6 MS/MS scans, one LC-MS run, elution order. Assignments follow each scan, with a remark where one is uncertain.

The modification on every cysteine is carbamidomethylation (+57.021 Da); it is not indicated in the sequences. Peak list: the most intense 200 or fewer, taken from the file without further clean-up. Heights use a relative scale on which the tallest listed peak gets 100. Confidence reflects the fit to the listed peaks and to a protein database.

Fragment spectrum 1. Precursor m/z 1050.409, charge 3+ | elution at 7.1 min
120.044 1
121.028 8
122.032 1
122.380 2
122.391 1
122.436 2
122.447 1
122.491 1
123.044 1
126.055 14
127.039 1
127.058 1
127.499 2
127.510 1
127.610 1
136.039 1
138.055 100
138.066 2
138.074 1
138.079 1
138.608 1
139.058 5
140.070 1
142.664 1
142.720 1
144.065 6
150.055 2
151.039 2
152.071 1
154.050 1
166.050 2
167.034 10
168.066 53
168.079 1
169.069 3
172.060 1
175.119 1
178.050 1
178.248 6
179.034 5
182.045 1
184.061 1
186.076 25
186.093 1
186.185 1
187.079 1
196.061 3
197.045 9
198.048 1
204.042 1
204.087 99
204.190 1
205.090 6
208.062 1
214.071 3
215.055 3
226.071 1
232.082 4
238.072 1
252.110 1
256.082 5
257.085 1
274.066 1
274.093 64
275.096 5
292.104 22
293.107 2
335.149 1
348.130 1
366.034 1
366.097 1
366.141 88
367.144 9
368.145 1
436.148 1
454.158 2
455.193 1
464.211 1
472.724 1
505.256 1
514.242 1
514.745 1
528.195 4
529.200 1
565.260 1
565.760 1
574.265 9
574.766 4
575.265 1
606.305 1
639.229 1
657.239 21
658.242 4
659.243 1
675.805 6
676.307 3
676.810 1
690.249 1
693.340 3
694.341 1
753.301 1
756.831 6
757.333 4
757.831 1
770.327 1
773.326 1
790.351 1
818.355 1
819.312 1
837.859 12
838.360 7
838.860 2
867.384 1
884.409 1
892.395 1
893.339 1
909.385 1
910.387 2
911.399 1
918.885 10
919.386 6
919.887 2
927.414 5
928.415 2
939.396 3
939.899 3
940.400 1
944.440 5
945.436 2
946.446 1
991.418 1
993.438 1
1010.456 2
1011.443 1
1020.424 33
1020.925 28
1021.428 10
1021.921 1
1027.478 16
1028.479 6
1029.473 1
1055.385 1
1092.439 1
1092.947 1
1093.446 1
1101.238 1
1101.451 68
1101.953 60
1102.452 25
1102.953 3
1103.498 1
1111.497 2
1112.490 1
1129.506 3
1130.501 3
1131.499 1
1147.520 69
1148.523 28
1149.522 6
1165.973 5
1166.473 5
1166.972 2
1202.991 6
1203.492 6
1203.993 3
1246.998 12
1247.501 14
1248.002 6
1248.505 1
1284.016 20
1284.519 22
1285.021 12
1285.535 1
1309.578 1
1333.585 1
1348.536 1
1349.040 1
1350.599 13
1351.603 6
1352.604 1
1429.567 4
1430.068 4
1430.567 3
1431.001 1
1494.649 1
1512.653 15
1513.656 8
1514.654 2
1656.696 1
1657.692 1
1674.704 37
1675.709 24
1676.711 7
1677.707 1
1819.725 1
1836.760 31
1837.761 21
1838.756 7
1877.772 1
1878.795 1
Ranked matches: no confident match

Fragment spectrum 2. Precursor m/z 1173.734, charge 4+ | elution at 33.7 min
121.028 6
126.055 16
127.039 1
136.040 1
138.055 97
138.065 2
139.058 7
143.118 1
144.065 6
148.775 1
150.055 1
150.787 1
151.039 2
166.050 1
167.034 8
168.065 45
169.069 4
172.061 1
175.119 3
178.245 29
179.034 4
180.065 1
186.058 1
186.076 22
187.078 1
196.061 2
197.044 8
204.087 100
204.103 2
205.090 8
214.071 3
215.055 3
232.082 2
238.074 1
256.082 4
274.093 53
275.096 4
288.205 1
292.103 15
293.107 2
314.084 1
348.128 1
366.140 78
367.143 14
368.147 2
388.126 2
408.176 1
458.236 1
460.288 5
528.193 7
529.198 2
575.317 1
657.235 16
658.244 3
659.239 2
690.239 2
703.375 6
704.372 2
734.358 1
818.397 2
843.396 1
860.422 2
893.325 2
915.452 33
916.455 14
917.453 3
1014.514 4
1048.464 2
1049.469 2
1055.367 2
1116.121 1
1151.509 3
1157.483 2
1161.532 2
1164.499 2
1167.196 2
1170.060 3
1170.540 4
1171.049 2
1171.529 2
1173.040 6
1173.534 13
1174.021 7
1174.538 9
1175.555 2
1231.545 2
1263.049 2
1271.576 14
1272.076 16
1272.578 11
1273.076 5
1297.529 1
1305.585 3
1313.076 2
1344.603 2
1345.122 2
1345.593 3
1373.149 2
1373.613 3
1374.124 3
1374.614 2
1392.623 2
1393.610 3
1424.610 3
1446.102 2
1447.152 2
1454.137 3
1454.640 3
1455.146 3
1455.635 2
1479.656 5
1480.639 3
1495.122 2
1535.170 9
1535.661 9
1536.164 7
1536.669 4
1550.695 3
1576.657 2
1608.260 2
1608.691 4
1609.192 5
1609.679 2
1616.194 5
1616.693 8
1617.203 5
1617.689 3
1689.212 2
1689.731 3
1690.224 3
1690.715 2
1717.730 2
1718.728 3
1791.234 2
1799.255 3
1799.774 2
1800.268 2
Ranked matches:
1) GLTFQQN[+2350.8304]ASSMCVPDQDTAIR as its M+2 isotope 90%
Intensity explained: 73%
Peaks accounted for: HexNAc fragment oxonium = 138.055; HexNAc fragment oxonium M+1 = 139.058; HexNAc fragment oxonium = 144.065; HexNAc-2H2O oxonium = 168.065; HexNAc-2H2O oxonium M+1 = 169.069; y1 = 175.119; HexNAc-H2O oxonium = 186.076; HexNAc-H2O oxonium M+1 = 187.078; HexNAc oxonium = 204.087; HexNAc oxonium M+1 = 205.090; NeuAc-H2O oxonium = 274.093; NeuAc-H2O oxonium M+1 = 275.096; y2 = 288.205; NeuAc oxonium = 292.103; NeuAc oxonium M+1 = 293.107; HexHexNAc oxonium = 366.140; HexHexNAc oxonium M+1 = 367.143; HexHexNAc oxonium M+2 = 368.147; y8^2 = 458.236; y4 = 460.288; Hex2HexNAc oxonium = 528.193; Hex2HexNAc oxonium M+1 = 529.198; y5 = 575.317; HexHexNAcNeuAc oxonium = 657.235; HexHexNAcNeuAc oxonium M+1 = 658.244; y6 = 703.375; y6 M+1 = 704.372; y7 = 818.397; b8-NH3 = 843.396; b8 = 860.422; y8 = 915.452; y8 M+1 = 916.455; y8 M+2 = 917.453; y9 = 1014.514; Y0^2 = 1170.060; Y1^2 = 1271.576; Y1^2 M+1 = 1272.076; Y1^2 M+2 = 1272.578; Y1^2 M+3 = 1273.076; y11 = 1305.585; Y1+Fuc^2 = 1344.603; y12 = 1392.623; b13 = 1424.610; Y3^2 = 1454.137; Y3^2 M+1 = 1454.640; Y3^2 M+2 = 1455.146; Y3^2 M+3 = 1455.635; y13 = 1479.656; Y4^2 = 1535.170; Y4^2 M+1 = 1535.661; Y4^2 M+2 = 1536.164; Y4^2 M+3 = 1536.669; y14 = 1550.695; Y5^2 = 1616.194; Y5^2 M+1 = 1616.693; Y5^2 M+2 = 1617.203

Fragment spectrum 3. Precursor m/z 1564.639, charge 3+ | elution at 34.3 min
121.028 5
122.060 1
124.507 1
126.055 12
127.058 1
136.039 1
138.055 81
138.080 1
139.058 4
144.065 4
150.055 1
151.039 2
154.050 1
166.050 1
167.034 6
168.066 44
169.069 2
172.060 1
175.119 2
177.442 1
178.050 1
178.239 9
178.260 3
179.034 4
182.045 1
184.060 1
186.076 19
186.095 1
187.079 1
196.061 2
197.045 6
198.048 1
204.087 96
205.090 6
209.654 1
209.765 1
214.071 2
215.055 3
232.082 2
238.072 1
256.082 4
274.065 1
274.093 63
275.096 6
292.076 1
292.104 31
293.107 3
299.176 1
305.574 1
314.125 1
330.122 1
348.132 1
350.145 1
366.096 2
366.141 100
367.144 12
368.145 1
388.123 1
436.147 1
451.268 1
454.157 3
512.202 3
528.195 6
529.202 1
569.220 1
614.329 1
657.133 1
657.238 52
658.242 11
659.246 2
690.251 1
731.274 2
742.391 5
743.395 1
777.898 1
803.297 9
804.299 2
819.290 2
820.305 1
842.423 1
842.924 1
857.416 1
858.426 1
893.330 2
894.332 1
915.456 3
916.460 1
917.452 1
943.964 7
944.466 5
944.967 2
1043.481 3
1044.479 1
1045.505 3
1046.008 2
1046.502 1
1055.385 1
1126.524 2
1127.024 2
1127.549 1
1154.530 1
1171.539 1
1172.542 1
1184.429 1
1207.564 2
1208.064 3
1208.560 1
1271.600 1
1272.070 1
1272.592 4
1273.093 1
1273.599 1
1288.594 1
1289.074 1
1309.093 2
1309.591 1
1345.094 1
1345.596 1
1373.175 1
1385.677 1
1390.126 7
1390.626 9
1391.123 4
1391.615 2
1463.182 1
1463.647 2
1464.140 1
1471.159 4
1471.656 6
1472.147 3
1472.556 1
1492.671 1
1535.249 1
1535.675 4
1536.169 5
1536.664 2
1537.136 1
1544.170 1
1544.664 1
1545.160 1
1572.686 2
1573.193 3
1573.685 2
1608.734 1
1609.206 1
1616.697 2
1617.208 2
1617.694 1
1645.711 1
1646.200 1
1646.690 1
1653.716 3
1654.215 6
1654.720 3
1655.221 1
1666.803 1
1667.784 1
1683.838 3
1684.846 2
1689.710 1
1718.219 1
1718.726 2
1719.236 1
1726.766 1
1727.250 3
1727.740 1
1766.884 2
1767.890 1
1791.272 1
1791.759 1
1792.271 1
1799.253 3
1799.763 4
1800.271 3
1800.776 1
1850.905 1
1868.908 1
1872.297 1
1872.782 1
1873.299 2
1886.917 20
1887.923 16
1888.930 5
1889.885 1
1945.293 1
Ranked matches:
1) LAN[+3007.0580]LTQGEDQYYLR as its M+1 isotope 90%
Intensity explained: 72%
Peaks accounted for: HexNAc fragment oxonium = 138.055; HexNAc fragment oxonium M+1 = 139.058; HexNAc fragment oxonium = 144.065; HexNAc-2H2O oxonium = 168.066; HexNAc-2H2O oxonium M+1 = 169.069; y1 = 175.119; HexNAc-H2O oxonium = 186.076; HexNAc-H2O oxonium M+1 = 187.079; HexNAc oxonium = 204.087; HexNAc oxonium M+1 = 205.090; NeuAc-H2O oxonium = 274.093; NeuAc-H2O oxonium M+1 = 275.096; NeuAc oxonium = 292.104; NeuAc oxonium M+1 = 293.107; HexHexNAc oxonium = 366.141; HexHexNAc oxonium M+1 = 367.144; HexHexNAc oxonium M+2 = 368.145; HexHexNAcFuc oxonium = 512.202; Hex2HexNAc oxonium = 528.195; Hex2HexNAc oxonium M+1 = 529.202; HexHexNAcNeuAc oxonium = 657.238; HexHexNAcNeuAc oxonium M+1 = 658.242; HexHexNAcNeuAc oxonium M+2 = 659.246; y5 = 742.391; y5 M+1 = 743.395; Y0^2 = 842.423; Y0^2 M+1 = 842.924; y6 = 857.416; y6 M+1 = 858.426; Y1^2 = 943.964; Y1^2 M+1 = 944.466; Y1^2 M+2 = 944.967; y8 = 1043.481; y8 M+1 = 1044.479; Y2^2 = 1045.505; Y2^2 M+1 = 1046.008; Y2^2 M+2 = 1046.502; Y3^2 = 1126.524; Y3^2 M+1 = 1127.024; y9 = 1171.539; y9 M+1 = 1172.542; Y4^2 = 1207.564; Y4^2 M+1 = 1208.064; Y4^2 M+2 = 1208.560; y10 = 1272.592; y10 M+1 = 1273.599; Y0 = 1683.838; Y0 M+1 = 1684.846; Y1 = 1886.917; Y1 M+1 = 1887.923; Y1 M+2 = 1888.930

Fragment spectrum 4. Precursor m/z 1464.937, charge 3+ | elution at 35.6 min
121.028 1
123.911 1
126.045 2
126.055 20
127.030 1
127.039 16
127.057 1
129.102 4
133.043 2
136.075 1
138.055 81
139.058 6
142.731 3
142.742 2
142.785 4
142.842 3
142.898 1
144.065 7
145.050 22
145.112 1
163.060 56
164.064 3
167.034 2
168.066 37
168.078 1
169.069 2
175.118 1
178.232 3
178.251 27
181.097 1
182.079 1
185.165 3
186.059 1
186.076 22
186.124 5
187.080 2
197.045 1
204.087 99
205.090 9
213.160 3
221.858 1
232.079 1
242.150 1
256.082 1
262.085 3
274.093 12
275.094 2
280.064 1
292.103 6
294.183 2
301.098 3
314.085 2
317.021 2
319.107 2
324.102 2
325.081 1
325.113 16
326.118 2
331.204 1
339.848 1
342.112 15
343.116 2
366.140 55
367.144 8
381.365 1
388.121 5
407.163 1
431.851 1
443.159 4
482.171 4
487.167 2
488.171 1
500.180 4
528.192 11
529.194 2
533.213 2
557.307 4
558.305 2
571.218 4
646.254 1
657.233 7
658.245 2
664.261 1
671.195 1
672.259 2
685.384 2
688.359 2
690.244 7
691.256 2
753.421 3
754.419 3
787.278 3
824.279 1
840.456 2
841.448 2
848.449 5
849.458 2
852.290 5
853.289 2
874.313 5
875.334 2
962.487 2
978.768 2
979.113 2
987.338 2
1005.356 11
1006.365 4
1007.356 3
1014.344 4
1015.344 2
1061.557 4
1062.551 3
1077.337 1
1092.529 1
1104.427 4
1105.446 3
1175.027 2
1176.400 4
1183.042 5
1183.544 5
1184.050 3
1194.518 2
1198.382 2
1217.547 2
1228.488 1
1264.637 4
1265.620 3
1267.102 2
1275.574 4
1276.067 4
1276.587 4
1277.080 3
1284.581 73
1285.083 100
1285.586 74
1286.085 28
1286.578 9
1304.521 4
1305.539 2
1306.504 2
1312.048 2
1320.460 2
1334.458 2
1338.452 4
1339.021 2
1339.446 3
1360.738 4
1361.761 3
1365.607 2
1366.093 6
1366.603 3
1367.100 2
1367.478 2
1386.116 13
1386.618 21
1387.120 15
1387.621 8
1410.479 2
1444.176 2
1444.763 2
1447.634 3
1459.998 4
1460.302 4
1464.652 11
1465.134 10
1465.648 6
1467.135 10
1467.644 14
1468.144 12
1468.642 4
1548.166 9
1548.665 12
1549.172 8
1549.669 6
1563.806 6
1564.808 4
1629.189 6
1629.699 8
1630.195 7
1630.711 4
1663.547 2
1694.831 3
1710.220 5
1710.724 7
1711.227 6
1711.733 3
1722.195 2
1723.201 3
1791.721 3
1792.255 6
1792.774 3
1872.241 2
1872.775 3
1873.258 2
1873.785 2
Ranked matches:
1) STGKPTLYNVSLVMSDTAGTCY, glycosylated (about 2027 Da of glycan, composition uncertain), taking the precursor as the M+1 isotope peak 90%
Peaks accounted for: imm. C(cam) = 133.043; HexNAc fragment oxonium = 138.055; HexNAc fragment oxonium M+1 = 139.058; HexNAc fragment oxonium = 144.065; HexNAc-2H2O oxonium = 168.066; HexNAc-2H2O oxonium M+1 = 169.069; LV-CO internal = 185.165; HexNAc-H2O oxonium = 186.076; GK internal = 186.124; HexNAc-H2O oxonium M+1 = 187.080; HexNAc oxonium = 204.087; HexNAc oxonium M+1 = 205.090; LV internal = 213.160; TC internal = 262.085; GTC internal = 319.107; y2-H2O = 324.102; y2 = 342.112; y2 M+1 = 343.116; HexHexNAc oxonium = 366.140; HexHexNAc oxonium M+1 = 367.144; y3 = 443.159; y4-H2O = 482.171; y4 = 500.180; Hex2HexNAc oxonium = 528.192; Hex2HexNAc oxonium M+1 = 529.194; y5 = 571.218; y6 = 672.259; b7 = 685.384; PTLYNV internal = 688.359; y7 = 787.278; b8 = 848.449; b8 M+1 = 849.458; y8 = 874.313; y9 = 1005.356; y9 M+1 = 1006.365; b10 = 1061.557; b10 M+1 = 1062.551; y10 = 1104.427; Y0^2 = 1183.042; Y0^2 M+1 = 1183.544; Y0^2 M+2 = 1184.050; Y1^2 = 1284.581; Y1^2 M+1 = 1285.083; Y1^2 M+2 = 1285.586; Y1^2 M+3 = 1286.085; b13 = 1360.738; Y2^2 = 1386.116; Y2^2 M+1 = 1386.618; Y2^2 M+2 = 1387.120; Y2^2 M+3 = 1387.621; Y3^2 = 1467.135; Y3^2 M+1 = 1467.644; Y3^2 M+2 = 1468.144; Y3^2 M+3 = 1468.642; Y4^2 = 1548.166; Y4^2 M+1 = 1548.665; Y4^2 M+2 = 1549.172; Y4^2 M+3 = 1549.669; Y5^2 = 1629.189; Y5^2 M+1 = 1629.699; Y5^2 M+2 = 1630.195

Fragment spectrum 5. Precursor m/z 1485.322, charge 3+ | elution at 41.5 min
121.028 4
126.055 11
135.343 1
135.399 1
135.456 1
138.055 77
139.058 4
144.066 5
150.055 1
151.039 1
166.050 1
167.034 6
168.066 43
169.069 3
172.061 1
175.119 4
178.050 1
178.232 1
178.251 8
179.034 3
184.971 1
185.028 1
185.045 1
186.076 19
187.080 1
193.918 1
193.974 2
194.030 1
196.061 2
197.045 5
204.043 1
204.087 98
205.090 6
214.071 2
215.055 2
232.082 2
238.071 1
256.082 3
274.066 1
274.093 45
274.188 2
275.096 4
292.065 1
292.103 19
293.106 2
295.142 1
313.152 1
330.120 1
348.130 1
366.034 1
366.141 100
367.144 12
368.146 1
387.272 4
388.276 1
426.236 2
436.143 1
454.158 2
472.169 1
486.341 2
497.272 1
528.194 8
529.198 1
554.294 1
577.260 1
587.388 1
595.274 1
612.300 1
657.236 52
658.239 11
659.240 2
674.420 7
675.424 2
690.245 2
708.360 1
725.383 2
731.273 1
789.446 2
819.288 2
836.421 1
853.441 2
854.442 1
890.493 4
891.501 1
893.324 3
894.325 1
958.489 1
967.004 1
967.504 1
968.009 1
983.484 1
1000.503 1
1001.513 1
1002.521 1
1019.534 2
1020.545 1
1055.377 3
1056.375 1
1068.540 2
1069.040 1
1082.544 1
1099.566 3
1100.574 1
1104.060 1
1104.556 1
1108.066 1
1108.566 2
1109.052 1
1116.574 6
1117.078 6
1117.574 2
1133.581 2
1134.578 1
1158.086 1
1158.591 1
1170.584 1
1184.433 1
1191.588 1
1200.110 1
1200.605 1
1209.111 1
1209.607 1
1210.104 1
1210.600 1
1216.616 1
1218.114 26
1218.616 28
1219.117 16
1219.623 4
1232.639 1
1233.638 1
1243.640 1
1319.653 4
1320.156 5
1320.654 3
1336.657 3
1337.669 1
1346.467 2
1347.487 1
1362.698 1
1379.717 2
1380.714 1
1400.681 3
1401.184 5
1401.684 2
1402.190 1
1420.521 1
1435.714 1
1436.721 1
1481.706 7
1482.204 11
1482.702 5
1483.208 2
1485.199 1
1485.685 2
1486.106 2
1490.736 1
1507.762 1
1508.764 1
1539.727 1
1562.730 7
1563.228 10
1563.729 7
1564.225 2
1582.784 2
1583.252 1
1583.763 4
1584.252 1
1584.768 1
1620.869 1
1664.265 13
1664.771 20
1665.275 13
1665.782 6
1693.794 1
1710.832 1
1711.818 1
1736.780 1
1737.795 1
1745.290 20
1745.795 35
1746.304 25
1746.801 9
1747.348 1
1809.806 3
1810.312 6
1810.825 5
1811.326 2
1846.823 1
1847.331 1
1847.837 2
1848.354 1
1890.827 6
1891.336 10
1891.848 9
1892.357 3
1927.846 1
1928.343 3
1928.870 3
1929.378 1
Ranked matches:
1) LDAPTNLQFVNETDSTVLVR plus an N-glycan near 2222 Da; its composition is open 90%
Peaks accounted for: HexNAc fragment oxonium = 138.055; HexNAc fragment oxonium M+1 = 139.058; HexNAc fragment oxonium = 144.066; HexNAc-2H2O oxonium = 168.066; HexNAc-2H2O oxonium M+1 = 169.069; y1 = 175.119; HexNAc-H2O oxonium = 186.076; HexNAc-H2O oxonium M+1 = 187.080; HexNAc oxonium = 204.087; HexNAc oxonium M+1 = 205.090; NeuAc-H2O oxonium = 274.093; y2 = 274.188; NeuAc-H2O oxonium M+1 = 275.096; NeuAc oxonium = 292.103; NeuAc oxonium M+1 = 293.106; PTN-H2O internal = 295.142; PTN internal = 313.152; HexHexNAc oxonium = 366.141; HexHexNAc oxonium M+1 = 367.144; HexHexNAc oxonium M+2 = 368.146; y3 = 387.272; y3 M+1 = 388.276; PTNL internal = 426.236; y4 = 486.341; Hex2HexNAc oxonium = 528.194; Hex2HexNAc oxonium M+1 = 529.198; PTNLQ internal = 554.294; b6 = 612.300; HexHexNAcNeuAc oxonium = 657.236; HexHexNAcNeuAc oxonium M+1 = 658.239; HexHexNAcNeuAc oxonium M+2 = 659.240; y6 = 674.420; y6 M+1 = 675.424; b7 = 725.383; y7 = 789.446; b8 = 853.441; b8 M+1 = 854.442; y8 = 890.493; y8 M+1 = 891.501; y17^2 = 967.004; y17^2 M+1 = 967.504; y17^2 M+2 = 968.009; b9 = 1000.503; b9 M+1 = 1001.513; b9 M+2 = 1002.521; y9 = 1019.534; y9 M+1 = 1020.545; b10 = 1099.566; b10 M+1 = 1100.574; y10 = 1133.581; y10 M+1 = 1134.578; Y1^2 = 1218.114; Y1^2 M+1 = 1218.616; Y1^2 M+2 = 1219.117; Y1^2 M+3 = 1219.623; y11 = 1232.639; y11 M+1 = 1233.638; Y2^2 = 1319.653; Y2^2 M+1 = 1320.156; Y2^2 M+2 = 1320.654; y12 = 1379.717; y12 M+1 = 1380.714; Y3^2 = 1400.681; Y3^2 M+1 = 1401.184; Y3^2 M+2 = 1401.684; Y3^2 M+3 = 1402.190; Y4^2 = 1481.706; Y4^2 M+1 = 1482.204; Y4^2 M+2 = 1482.702; Y4^2 M+3 = 1483.208; y13 = 1507.762; y13 M+1 = 1508.764; Y5^2 = 1562.730; Y5^2 M+1 = 1563.228; Y5^2 M+2 = 1563.729; Y5^2 M+3 = 1564.225

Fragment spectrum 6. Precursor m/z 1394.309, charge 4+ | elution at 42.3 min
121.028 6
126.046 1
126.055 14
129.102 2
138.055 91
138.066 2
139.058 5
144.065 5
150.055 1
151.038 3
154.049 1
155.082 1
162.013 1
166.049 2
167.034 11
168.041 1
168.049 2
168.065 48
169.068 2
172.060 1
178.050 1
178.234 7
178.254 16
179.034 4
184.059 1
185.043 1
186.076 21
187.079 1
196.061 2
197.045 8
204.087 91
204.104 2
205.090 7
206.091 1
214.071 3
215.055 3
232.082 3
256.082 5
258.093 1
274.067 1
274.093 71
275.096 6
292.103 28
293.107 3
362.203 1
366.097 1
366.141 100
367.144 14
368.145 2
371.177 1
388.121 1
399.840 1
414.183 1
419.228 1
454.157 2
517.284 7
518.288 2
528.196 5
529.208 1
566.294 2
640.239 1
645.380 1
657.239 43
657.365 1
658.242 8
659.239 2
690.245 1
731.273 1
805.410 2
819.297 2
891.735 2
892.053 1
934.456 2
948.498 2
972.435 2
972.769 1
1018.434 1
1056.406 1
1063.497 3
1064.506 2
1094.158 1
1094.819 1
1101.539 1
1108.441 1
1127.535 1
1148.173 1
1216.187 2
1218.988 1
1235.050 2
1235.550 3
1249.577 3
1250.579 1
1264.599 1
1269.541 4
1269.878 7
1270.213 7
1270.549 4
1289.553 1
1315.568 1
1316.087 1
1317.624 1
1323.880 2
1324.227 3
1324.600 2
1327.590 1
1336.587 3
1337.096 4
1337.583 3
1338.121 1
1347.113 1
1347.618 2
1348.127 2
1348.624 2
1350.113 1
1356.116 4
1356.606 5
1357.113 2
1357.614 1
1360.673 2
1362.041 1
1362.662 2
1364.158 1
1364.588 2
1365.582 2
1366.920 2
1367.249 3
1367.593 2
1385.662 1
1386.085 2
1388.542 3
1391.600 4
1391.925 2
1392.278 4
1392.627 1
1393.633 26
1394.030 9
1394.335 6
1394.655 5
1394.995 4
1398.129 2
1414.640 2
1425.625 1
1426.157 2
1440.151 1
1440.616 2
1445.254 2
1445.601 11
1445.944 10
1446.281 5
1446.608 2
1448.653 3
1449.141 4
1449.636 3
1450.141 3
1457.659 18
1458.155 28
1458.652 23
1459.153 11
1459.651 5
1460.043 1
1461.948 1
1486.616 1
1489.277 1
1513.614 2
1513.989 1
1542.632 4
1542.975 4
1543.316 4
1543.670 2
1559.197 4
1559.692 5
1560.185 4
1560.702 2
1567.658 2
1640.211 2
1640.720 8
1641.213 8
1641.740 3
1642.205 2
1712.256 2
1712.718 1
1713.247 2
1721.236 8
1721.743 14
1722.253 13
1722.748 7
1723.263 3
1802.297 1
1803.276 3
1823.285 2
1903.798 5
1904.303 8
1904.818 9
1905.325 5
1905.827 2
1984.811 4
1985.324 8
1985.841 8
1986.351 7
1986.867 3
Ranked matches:
1) ELPGVCN[+2861.0001]ETM[+15.9949]MALWEECKPCLK as its M+2 isotope 90%
Intensity explained: 62%
Peaks accounted for: y1-H2O = 129.102; HexNAc fragment oxonium = 138.055; HexNAc fragment oxonium M+1 = 139.058; HexNAc fragment oxonium = 144.065; PG internal = 155.082; HexNAc-2H2O oxonium = 168.065; HexNAc-2H2O oxonium M+1 = 169.068; HexNAc-H2O oxonium = 186.076; HexNAc-H2O oxonium M+1 = 187.079; HexNAc oxonium = 204.087; HexNAc oxonium M+1 = 205.090; PC internal = 258.093; NeuAc-H2O oxonium = 274.093; NeuAc-H2O oxonium M+1 = 275.096; NeuAc oxonium = 292.103; NeuAc oxonium M+1 = 293.107; HexHexNAc oxonium = 366.141; HexHexNAc oxonium M+1 = 367.144; HexHexNAc oxonium M+2 = 368.145; PCL internal = 371.177; PGVC internal = 414.183; y4 = 517.284; y4 M+1 = 518.288; Hex2HexNAc oxonium = 528.196; HexHexNAcNeuAc oxonium = 657.239; HexHexNAcNeuAc oxonium M+1 = 658.242; y6 = 805.410; y7 = 934.456; y8 = 1063.497; y8 M+1 = 1064.506; y20^2 = 1235.050; y20^2 M+1 = 1235.550; y9 = 1249.577; y9 M+1 = 1250.579; Y0^2 = 1356.116; y10 = 1362.662; Y1^2 = 1457.659; Y1^2 M+1 = 1458.155; Y1^2 M+2 = 1458.652; Y1^2 M+3 = 1459.153; Y2^2 = 1559.197; Y2^2 M+1 = 1559.692; Y2^2 M+2 = 1560.185; Y3^2 = 1640.211; Y3^2 M+1 = 1640.720; Y3^2 M+2 = 1641.213; Y4^2 = 1721.236; Y4^2 M+1 = 1721.743; Y4^2 M+2 = 1722.253; Y4^2 M+3 = 1722.748

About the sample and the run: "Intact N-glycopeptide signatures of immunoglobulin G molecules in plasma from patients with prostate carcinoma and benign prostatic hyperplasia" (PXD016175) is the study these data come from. Organism: Homo sapiens. Conditions of this sample: material: blood plasma, purified IgG; clinical group: benign prostatic hyperplasia; extract: HILIC N-glycopeptide enrichment. The peptides come from proteins digested with trypsin. The spectra come from Orbitrap Fusion Lumos, and fragmentation was by HCD.